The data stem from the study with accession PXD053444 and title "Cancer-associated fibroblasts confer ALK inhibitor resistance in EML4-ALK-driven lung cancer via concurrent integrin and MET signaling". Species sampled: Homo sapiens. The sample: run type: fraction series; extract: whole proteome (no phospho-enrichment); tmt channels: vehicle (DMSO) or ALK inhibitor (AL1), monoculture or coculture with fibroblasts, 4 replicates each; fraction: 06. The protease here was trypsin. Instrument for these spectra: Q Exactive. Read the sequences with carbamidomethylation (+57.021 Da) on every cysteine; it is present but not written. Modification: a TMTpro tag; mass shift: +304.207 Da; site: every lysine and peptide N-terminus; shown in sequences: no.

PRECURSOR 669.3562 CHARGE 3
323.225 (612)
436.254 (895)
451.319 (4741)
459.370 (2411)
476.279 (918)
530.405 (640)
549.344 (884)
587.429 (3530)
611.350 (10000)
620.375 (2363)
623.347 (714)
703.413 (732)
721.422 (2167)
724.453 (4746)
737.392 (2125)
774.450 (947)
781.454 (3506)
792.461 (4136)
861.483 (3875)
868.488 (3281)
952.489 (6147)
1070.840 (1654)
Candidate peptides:
- MLATACWSGLCK [99%]
PTMs: only the fixed ones
Elemental formula: C75[13C]14H146N18[15N]4O23S3
Calculated monoisotopic mass: 2005.0444 Da
Precursor error: +1.2 ppm
Explained intensity: 64%
Protein's organism: Homo sapiens
Observed mass: 2005.047 Da
Labelled peaks:
436.25 → b1
451.32 → y1
611.35 → y2
620.38 → b3
703.41 → b4-H2O
721.42 → b4
774.45 → b5-H2O
781.45 → y4
792.46 → b5
868.49 → y5
952.49 → b6